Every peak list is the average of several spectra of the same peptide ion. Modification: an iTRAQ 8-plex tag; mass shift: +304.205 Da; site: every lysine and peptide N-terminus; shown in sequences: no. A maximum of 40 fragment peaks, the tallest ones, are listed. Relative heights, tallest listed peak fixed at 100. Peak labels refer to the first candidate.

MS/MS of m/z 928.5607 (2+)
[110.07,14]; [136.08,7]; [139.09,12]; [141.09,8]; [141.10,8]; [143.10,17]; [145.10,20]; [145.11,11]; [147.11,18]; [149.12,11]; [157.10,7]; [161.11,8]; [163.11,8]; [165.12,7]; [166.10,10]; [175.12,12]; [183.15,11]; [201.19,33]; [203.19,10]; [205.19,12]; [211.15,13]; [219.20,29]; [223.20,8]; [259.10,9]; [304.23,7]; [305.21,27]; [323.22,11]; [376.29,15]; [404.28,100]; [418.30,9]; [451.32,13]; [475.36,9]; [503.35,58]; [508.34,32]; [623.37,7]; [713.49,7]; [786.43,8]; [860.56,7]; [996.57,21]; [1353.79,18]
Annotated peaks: 136.08 -> imm. Y, 183.15 -> int PL-CO, 211.15 -> int PL, 305.21 -> cleaved tag, 376.29 -> a1, 404.28 -> b1, 451.32 -> y1, 475.36 -> a2, 503.35 -> b2, 508.34 -> y2, 623.37 -> y3, 713.49 -> b4, 786.43 -> y4, 860.56 -> b5, 996.57 -> y6, 1353.79 -> y9
Suggested sequence: VVPLFPIYDGK
Reliability: almost certain
Modified residues: only the fixed ones; Elemental formula: C76[13C]14H142N18[15N]2O21; Intensity explained: 54%; Cleavages seen: 8 of 10; Residues whose order the peaks leave open: P3-L4, P6-I7

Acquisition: The sample was taken from Escherichia coli. How were the ions fragmented? By HCD.